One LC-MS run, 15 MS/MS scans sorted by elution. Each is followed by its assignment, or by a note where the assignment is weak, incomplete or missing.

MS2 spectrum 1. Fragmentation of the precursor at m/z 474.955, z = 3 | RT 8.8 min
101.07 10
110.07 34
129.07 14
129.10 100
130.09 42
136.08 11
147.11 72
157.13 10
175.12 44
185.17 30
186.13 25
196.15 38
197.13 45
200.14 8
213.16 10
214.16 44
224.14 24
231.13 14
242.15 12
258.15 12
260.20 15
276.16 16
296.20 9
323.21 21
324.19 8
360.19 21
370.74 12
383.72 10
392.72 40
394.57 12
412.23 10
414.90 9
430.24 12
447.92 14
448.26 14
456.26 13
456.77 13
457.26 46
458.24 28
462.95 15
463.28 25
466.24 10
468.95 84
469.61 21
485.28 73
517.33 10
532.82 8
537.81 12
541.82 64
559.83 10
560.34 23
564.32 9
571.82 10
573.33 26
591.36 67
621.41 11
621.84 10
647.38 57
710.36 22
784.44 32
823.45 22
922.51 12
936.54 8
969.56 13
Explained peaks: 147.11 (y(1)+); 260.20 (y(2)+); 560.34 (y(6)+); 647.38 (y(7)+); 324.19 (y(7)++); 784.44 (y(8)+); 392.72 (y(8)++); 456.77 (y(9)++); 969.56 (y(10)+); 485.28 (y(10)++); 541.82 (y(11)++); 591.36 (y(12)++); 394.57 (y(12)+++); 242.15 (b(2)+); 129.10 (y(1)-H2O+); 130.09 (y(1)-NH3+); 383.72 (y(8)-H2O++); 448.26 (y(9)-NH3++); 532.82 (y(11)-H2O++); 224.14 (b(2)-H2O+); 323.21 (b(3)-H2O+); 621.41 (b(6)-H2O+); 537.81 (b(11)-H2O++); 573.33 (b(12)-H2O++); 101.07 (a(1)+); 214.16 (a(2)+); 468.95 (prec-H2O+++); 185.17 (internal-IV-CO); 186.13 (internal-GK); 213.16 (internal-IV); 110.07 (H immonium)
Putative peptide: QIVIGKHSGTAAIK
Reliability: very high
Share of listed intensity explained: 64% | Source protein: 2-isopropylmalate synthase 2 (DEACI_2848, A0A8S0VXX2) | Neutral mass: 1421.843 Da

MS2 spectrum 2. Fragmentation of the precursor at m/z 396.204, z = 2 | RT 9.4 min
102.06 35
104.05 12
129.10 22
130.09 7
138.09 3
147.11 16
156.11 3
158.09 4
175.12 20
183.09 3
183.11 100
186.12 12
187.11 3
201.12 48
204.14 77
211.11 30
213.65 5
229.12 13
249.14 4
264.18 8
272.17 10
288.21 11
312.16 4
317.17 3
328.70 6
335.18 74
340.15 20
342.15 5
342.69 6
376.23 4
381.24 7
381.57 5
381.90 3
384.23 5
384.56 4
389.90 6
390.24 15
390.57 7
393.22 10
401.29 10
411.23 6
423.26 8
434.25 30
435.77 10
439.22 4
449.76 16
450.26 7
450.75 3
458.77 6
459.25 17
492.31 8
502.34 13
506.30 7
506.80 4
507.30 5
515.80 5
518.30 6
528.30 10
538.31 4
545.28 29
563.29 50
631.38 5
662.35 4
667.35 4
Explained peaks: 147.11 (y(1)+); 204.14 (y(2)+); 335.18 (y(3)+); 434.25 (y(4)+); 563.29 (y(5)+); 229.12 (b(2)+); 129.10 (y(1)-H2O+); 130.09 (y(1)-NH3+); 186.12 (y(2)-H2O+); 187.11 (y(2)-NH3+); 317.17 (y(3)-H2O+); 545.28 (y(5)-H2O+); 211.11 (b(2)-H2O+); 340.15 (b(3)-H2O+); 439.22 (b(4)-H2O+); 102.06 (a(1)+); 201.12 (a(2)+); 104.05 (M immonium)
Putative peptide: EVEVMGK
Reliability: very high
Share of listed intensity explained: 54% | Source protein: Phosphoglycerate kinase (pgk, A0A8S0WDY2) | Neutral mass: 790.393 Da

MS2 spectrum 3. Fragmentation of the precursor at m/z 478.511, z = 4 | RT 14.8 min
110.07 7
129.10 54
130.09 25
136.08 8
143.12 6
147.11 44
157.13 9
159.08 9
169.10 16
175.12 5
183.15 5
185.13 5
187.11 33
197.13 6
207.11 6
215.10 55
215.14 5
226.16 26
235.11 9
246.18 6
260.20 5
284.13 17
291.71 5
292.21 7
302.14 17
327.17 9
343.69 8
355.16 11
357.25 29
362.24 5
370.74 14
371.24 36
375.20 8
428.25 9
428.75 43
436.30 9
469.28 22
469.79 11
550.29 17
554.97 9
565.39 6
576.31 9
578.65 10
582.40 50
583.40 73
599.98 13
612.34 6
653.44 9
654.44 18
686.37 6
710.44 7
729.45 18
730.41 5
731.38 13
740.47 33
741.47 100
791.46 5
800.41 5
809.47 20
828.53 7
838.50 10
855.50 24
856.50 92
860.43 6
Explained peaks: 175.12 (y(1)+); 375.20 (y(3)+); 731.38 (y(6)+); 860.43 (y(7)+); 612.34 (y(10)++); 576.31 (y(14)+++); 599.98 (y(15)+++); 185.13 (b(2)+); 157.13 (a(2)+); 110.07 (H immonium)
Putative peptide: LAM[Oxidation]EVKHILENNKAER
Reliability: high
Share of listed intensity explained: 7% | Source protein: Sporulation transcriptional regulator SpoIIID (DEACI_0347, A0A8S0X326) | Neutral mass: 1910.015 Da

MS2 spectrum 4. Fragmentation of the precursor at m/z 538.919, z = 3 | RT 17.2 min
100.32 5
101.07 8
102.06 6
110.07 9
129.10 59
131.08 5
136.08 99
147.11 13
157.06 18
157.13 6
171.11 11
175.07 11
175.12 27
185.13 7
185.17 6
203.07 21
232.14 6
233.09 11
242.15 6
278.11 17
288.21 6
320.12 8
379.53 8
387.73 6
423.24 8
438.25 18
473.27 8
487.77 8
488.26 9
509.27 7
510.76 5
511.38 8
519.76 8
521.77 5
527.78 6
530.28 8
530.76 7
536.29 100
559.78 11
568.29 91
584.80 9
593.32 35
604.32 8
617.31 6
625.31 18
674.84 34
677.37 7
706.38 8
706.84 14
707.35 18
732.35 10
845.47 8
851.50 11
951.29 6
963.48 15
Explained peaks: 175.12 (y(1)+); 519.76 (y(8)++); 568.29 (y(9)++); 625.31 (y(10)++); 706.84 (y(11)++); 203.07 (b(2)+); 845.47 (y(7)-CH4SO+); 487.77 (y(8)-CH4SO++); 510.76 (y(8)-H2O++); 536.29 (y(9)-CH4SO++); 559.78 (y(9)-NH3++); 593.32 (y(10)-CH4SO++); 674.84 (y(11)-CH4SO++); 175.07 (a(2)+); 102.06 (E immonium); 136.08 (Y immonium); 707.35 (y(11)++ iso1)
Putative peptide: SDYNPEM[Oxidation]VANFRR
Reliability: high
Share of listed intensity explained: 57% | Source protein: Oligoendopeptidase F (DEACI_1068, A0A8S0Y288) | Neutral mass: 1613.735 Da

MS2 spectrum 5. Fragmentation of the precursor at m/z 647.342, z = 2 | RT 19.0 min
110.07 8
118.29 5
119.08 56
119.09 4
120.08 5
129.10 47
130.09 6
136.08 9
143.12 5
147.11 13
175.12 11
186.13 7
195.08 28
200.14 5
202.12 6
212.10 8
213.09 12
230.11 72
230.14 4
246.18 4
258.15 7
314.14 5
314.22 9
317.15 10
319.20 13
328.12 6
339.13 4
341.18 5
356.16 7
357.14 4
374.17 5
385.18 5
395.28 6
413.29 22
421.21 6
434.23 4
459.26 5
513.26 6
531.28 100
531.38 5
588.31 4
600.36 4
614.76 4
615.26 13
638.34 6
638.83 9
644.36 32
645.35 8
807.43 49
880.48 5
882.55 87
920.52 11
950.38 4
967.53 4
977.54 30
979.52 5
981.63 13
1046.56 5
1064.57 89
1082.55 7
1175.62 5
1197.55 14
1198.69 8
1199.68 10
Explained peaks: 147.11 (y(1)+); 319.20 (y(3)+); 434.23 (y(4)+); 531.28 (y(5)+); 644.36 (y(6)+); 807.43 (y(7)+); 920.52 (y(8)+); 977.54 (y(9)+); 1064.57 (y(10)+); 230.11 (b(2)+); 317.15 (b(3)+); 374.17 (b(4)+); 129.10 (y(1)-H2O+); 130.09 (y(1)-NH3+); 200.14 (y(2)-H2O+); 513.26 (y(5)-H2O+); 1046.56 (y(10)-H2O+); 212.10 (b(2)-H2O+); 213.09 (b(2)-NH3+); 356.16 (b(4)-H2O+); 357.14 (b(4)-NH3+); 202.12 (a(2)+); 638.34 (prec-H2O++); 638.83 (prec-NH3++); 258.15 (internal-SGI); 314.14 (internal-PDT); 385.18 (internal-PDTA); 421.21 (internal-SGIY); 136.08 (Y immonium)
Putative peptide: TQSGIYLPDTAK
Reliability: very high
Share of listed intensity explained: 59% | Source protein: Co-chaperonin GroES (groES, A0A8S0X5N0) | Neutral mass: 1292.669 Da

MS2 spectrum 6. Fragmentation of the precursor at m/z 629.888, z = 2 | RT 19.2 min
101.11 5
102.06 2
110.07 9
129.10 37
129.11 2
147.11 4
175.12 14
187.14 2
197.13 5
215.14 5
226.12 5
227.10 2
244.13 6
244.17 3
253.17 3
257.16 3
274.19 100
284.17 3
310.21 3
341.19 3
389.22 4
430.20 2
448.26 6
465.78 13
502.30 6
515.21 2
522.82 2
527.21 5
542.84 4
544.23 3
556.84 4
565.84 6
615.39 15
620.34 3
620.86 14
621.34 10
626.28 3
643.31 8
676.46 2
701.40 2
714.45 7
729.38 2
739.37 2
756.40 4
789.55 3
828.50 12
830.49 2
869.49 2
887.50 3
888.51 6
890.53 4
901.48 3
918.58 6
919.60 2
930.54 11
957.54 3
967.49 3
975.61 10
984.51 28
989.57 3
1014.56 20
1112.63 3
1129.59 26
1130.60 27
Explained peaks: 147.11 (y(1)+); 284.17 (y(2)+); 341.19 (y(3)+); 676.46 (b(6)+); 918.58 (b(8)+); 975.61 (b(9)+); 556.84 (b(10)++); 129.10 (y(1)-H2O+); 253.17 (b(2)-NH3+); 101.11 (K immonium); 102.06 (E immonium); 110.07 (H immonium); 129.11 (R immonium)
Putative peptide: LRVPPILEGHK
Reliability: high
Share of listed intensity explained: 17% | Source protein: Acetaldehyde dehydrogenase (DEACI_1574, A0A8S0WXF1) | Neutral mass: 1257.761 Da
Likely also present: KDGENVLLDVR [z=2] - 175.12 (y(1)+); 244.13 (b(2)+); 274.19 (y(2)+); 389.22 (y(3)+); 430.20 (b(4)+); 502.30 (y(4)+); 643.31 (b(6)+); 714.45 (y(6)+); 756.40 (b(7)+); 828.50 (y(7)+); 957.54 (y(8)+); 984.51 (b(9)+); 1014.56 (y(9)+); 1129.59 (y(10)+)

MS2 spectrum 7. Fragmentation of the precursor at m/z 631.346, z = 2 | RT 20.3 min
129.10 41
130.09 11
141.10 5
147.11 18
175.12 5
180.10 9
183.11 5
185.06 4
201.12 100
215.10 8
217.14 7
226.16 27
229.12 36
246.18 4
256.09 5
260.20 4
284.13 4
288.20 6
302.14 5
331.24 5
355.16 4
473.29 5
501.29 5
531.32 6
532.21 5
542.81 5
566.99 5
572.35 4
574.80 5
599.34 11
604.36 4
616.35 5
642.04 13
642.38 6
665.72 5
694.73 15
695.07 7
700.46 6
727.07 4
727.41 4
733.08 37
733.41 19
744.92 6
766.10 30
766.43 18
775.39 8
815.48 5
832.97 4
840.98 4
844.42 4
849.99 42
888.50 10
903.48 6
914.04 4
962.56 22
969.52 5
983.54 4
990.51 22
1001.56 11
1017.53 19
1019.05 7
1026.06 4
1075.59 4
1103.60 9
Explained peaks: 175.12 (y(1)+); 473.29 (y(4)+); 572.35 (y(5)+); 700.46 (y(6)+); 815.48 (y(7)+); 1001.56 (y(8)+); 501.29 (y(8)++); 574.80 (y(9)++); 983.54 (y(8)-H2O+); 542.81 (y(9)-CH4SO++); 599.34 (prec-CH4SO++)
Putative peptide: LM[Oxidation]WDKVGIQR
Reliability: high
Share of listed intensity explained: 9% | Source protein: L-aspartate oxidase (DEACI_0555, A0A8S0WVX0) | Neutral mass: 1260.677 Da
Likely also present: DLVDSAPKPIKEKISKEDAEALK [z=4] - 147.11 (y(1)+); 229.12 (b(2)+); 260.20 (y(2)+); 331.24 (y(3)+); 531.32 (y(5)+); 775.39 (y(7)+); 903.48 (y(8)+); 990.51 (y(9)+); 1103.60 (y(10)+)

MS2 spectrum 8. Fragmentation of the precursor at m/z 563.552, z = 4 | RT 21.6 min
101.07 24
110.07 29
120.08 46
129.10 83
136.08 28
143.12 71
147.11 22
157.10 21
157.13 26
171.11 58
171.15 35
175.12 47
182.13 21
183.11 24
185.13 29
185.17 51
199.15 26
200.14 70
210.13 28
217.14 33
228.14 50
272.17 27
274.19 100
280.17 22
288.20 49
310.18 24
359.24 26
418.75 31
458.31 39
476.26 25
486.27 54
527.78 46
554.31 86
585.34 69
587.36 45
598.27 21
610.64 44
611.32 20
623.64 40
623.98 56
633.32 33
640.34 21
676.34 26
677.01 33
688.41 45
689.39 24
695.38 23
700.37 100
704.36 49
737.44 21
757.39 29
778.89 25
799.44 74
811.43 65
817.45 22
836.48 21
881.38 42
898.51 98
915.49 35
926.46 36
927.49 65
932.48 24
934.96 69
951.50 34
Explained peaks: 147.11 (y(1)+); 633.32 (y(6)+); 704.36 (y(7)+); 817.45 (y(8)+); 932.48 (y(9)+); 934.96 (y(17)++); 623.64 (y(17)+++); 171.11 (b(2)+); 129.10 (y(1)-H2O+); 200.14 (y(2)-H2O+); 799.44 (y(8)-H2O+); 926.46 (y(17)-NH3++); 143.12 (a(2)+); 598.27 (internal-PDHFT); 101.07 (Q immonium); 110.07 (H immonium); 120.08 (F immonium)
Putative peptide: VALVPDHFTPNKDIASAEQAK
Reliability: high
Share of listed intensity explained: 29% | Source protein: 3-isopropylmalate dehydratase large subunit (leuC, A0A8S0XXE3) | Neutral mass: 2250.179 Da
Likely also present: AAIKNAEIDKRQDFNDAQVTEVLAR [z=5] - 175.12 (y(1)+); 359.24 (y(3)+); 458.31 (y(4)+); 587.36 (y(5)+); 688.41 (y(6)+)

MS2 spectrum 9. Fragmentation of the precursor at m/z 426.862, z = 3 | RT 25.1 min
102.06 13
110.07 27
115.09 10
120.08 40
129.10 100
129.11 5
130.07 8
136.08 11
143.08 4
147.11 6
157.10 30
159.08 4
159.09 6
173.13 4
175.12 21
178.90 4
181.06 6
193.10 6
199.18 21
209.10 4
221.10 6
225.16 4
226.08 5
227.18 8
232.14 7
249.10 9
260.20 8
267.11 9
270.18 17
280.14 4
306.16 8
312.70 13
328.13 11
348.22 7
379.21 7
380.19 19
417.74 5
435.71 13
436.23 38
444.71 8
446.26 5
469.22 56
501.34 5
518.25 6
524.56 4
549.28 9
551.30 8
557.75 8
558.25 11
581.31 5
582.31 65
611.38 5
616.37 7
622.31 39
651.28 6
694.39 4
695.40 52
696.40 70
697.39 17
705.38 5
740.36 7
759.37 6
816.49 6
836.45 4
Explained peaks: 175.12 (y(1)+); 232.14 (y(2)+); 379.21 (y(3)+); 436.23 (y(4)+); 622.31 (y(5)+); 759.37 (y(6)+); 380.19 (y(6)++); 444.71 (y(7)++); 518.25 (y(8)++); 435.71 (y(7)-H2O++); 226.08 (b(2)-H2O+); 102.06 (a(1)+); 110.07 (H immonium); 120.08 (F immonium); 129.11 (R immonium); 159.09 (W immonium)
Putative peptide: ENFEHWGFGR
Reliability: very high
Share of listed intensity explained: 28% | Source protein: Chaperone protein HtpG (htpG, A0A8S0XBU3) | Neutral mass: 1277.564 Da
Likely also present: AAAHLSLDAGILK [z=3] - 143.08 (b(2)+); 147.11 (y(1)+); 260.20 (y(2)+); 501.34 (y(5)+); 551.30 (b(6)+); 616.37 (y(6)+); 816.49 (y(8)+)

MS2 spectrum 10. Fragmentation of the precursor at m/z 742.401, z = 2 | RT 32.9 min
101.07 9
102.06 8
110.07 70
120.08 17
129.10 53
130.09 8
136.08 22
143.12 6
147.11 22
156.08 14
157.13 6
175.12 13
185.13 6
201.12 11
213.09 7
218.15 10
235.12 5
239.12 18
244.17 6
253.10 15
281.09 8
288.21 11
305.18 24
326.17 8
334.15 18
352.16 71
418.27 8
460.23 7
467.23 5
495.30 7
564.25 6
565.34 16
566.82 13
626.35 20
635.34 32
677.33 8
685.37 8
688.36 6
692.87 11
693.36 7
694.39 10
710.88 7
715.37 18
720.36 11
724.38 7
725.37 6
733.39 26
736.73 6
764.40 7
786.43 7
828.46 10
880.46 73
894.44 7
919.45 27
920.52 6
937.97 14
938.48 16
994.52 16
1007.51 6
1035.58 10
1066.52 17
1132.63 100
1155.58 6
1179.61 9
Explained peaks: 147.11 (y(1)+); 218.15 (y(2)+); 305.18 (y(3)+); 418.27 (y(4)+); 565.34 (y(5)+); 694.39 (y(6)+); 1035.58 (y(9)+); 1132.63 (y(10)+); 566.82 (y(10)++); 635.34 (y(11)++); 692.87 (y(12)++); 352.16 (b(3)+); 564.25 (b(5)+); 677.33 (b(6)+); 919.45 (b(8)+); 460.23 (b(8)++); 1066.52 (b(9)+); 1179.61 (b(10)+); 129.10 (y(1)-H2O+); 130.09 (y(1)-NH3+); 201.12 (y(2)-NH3+); 626.35 (y(11)-H2O++); 334.15 (b(3)-H2O+); 733.39 (prec-H2O++); 213.09 (internal-PD); 253.10 (internal-DH); 326.17 (internal-PDI); 715.37 (internal-PDILEF); 102.06 (E immonium); 110.07 (H immonium); 120.08 (F immonium)
Putative peptide: VDHPDILEFISAK
Reliability: very high
Share of listed intensity explained: 65% | Source protein: Ribonucleoside-diphosphate reductase (DEACI_0682, A0A8S0VVS0) | Neutral mass: 1482.787 Da

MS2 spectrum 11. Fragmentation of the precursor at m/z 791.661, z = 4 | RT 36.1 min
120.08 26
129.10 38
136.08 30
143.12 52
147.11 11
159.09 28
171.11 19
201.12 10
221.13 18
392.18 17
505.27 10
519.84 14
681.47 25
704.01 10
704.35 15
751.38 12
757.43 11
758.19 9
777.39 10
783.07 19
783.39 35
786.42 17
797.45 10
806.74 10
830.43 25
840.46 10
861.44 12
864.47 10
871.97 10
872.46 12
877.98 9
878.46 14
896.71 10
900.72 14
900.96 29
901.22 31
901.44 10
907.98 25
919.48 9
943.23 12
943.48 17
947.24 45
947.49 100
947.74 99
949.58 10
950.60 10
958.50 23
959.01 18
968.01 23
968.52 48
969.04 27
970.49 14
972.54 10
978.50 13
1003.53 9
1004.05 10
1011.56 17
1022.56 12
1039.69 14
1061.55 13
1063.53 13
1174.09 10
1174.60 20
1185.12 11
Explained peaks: 797.45 (y(14)++); 919.48 (y(16)++); 968.01 (y(17)++); 1003.53 (y(18)++); 1174.09 (y(21)++); 783.07 (y(21)+++); 806.74 (y(22)+++); 830.43 (y(23)+++); 392.18 (b(3)+); 505.27 (b(4)+); 959.01 (y(17)-H2O++); 201.12 (a(2)+); 120.08 (F immonium); 136.08 (Y immonium); 1174.60 (y(21)++ iso1)
Putative peptide: DLYLLGAAPEDAPDEPTHLELGFKEGIPR
Reliability: high
Share of listed intensity explained: 19% | Source protein: Argininosuccinate synthase (argG, A0A8S0VW08) | Neutral mass: 3162.615 Da

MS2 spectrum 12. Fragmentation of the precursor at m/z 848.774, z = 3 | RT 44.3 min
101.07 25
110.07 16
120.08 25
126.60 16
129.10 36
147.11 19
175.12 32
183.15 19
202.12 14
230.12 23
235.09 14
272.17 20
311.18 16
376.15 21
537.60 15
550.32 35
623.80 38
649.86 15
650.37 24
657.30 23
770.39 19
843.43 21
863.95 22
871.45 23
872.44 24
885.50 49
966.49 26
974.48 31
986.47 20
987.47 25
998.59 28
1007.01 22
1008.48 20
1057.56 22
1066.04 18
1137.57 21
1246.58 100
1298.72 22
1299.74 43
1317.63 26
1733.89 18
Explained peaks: 175.12 (y(1)+); 657.30 (y(5)+); 770.39 (y(6)+); 986.47 (y(8)+); 1246.58 (y(10)+); 623.80 (y(10)++); 1317.63 (y(11)+); 987.47 (y(18)++); 885.50 (b(9)+); 998.59 (b(10)+); 550.32 (b(11)++); 1298.72 (b(13)+); 649.86 (b(13)++); 230.12 (internal-TQ); 101.07 (Q immonium); 120.08 (F immonium); 650.37 (b(13)++ iso1)
Putative peptide: RGFPLSLGGLTQAPYDTLGDYFR
Reliability: high
Share of listed intensity explained: 51% | Source protein: Uroporphyrinogen decarboxylase (DEACI_1425, A0A8S0WF84) | Neutral mass: 2543.300 Da

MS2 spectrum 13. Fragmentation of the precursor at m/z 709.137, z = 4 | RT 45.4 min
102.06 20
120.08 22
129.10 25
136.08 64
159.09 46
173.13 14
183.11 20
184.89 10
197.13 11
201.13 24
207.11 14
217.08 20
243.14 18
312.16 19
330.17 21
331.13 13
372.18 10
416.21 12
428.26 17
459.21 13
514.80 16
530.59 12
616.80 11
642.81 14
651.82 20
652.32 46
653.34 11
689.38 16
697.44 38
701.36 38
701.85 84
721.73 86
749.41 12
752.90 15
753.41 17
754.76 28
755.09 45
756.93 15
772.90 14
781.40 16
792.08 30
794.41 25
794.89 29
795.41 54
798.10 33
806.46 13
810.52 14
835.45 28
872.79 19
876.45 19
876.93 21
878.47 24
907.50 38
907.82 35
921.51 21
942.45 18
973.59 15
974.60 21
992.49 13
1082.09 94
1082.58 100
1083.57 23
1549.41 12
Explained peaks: 514.80 (y(8)++); 756.93 (y(12)++); 806.46 (y(13)++); 921.51 (y(15)++); 689.38 (y(17)+++); 1082.09 (y(18)++); 721.73 (y(18)+++); 754.76 (y(19)+++); 835.45 (y(21)+++); 878.47 (y(22)+++); 907.50 (y(23)+++); 201.13 (b(2)+); 330.17 (b(3)+); 992.49 (b(9)+); 183.11 (b(2)-H2O+); 312.16 (b(3)-H2O+); 652.32 (b(12)-H2O++); 173.13 (a(2)+); 372.18 (internal-ELE); 459.21 (internal-SELE); 102.06 (E immonium); 755.09 (y(19)+++ iso1)
Putative peptide: LSELEVPSHETVKNLENRVEELIR
Reliability: high
Share of listed intensity explained: 37% | Source protein: Polyhydroxyalkanoate synthesis regulator (DEACI_0844, A0A8S0WEJ7) | Neutral mass: 2832.519 Da

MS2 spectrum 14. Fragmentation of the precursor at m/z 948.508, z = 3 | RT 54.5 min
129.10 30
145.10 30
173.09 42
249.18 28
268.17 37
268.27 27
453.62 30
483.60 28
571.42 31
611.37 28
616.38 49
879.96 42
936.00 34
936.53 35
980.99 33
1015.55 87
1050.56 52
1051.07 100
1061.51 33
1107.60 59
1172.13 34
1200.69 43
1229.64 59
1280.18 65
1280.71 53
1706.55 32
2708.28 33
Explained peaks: 616.38 (y(5)+); 1200.69 (y(10)+); 936.00 (y(16)++); 1050.56 (y(19)++); 173.09 (b(2)+); 268.17 (b(3)-H2O+); 145.10 (a(2)+); 1051.07 (y(19)++ iso1)
Putative peptide: ATLTDELASAIAELEDEKVLDLVQTR
Reliability: low
Neutral mass: 2842.502 Da

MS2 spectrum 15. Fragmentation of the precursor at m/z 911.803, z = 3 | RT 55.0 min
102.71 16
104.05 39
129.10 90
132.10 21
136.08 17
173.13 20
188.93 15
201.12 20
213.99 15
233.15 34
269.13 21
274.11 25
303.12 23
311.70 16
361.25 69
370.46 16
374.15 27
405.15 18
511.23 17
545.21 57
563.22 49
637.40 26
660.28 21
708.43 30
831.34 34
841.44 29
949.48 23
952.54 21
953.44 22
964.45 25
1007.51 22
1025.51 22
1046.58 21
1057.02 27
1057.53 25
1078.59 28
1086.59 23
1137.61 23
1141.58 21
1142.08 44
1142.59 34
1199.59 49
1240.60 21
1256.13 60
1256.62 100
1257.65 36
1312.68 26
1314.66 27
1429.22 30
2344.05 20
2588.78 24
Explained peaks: 132.10 (y(1)+); 233.15 (y(2)+); 361.25 (y(3)+); 637.40 (y(5)+); 708.43 (y(6)+); 274.11 (b(3)+); 563.22 (b(6)+); 831.34 (b(9)+); 545.21 (b(6)-H2O+); 269.13 (internal-PGN); 405.15 (internal-DASM); 104.05 (M immonium); 136.08 (Y immonium)
Putative peptide: TGDASMPGNPALNSSDLANLVAYLKTL
Reliability: high
Share of listed intensity explained: 29% | Source protein: Cytochrome C oxidase, cbb3-type, subunit III (DEACI_0717, A0A8S0W1X0) | Neutral mass: 2732.387 Da

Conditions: The sample was taken from Acididesulfobacillus acetoxydans. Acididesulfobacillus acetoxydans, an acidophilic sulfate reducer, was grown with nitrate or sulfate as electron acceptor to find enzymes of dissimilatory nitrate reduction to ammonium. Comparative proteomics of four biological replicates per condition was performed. Conditions of this sample: strain: DSM 29876; material: cells; medium: anoxic basal medium with glycerol and yeast extract; time: mid-exponential phase; treatment: nitrate as electron acceptor (20 mM nitrate). Digestion of the proteins employed trypsin. The instrument was Orbitrap Exploris 480, and the fragmentation method was HCD.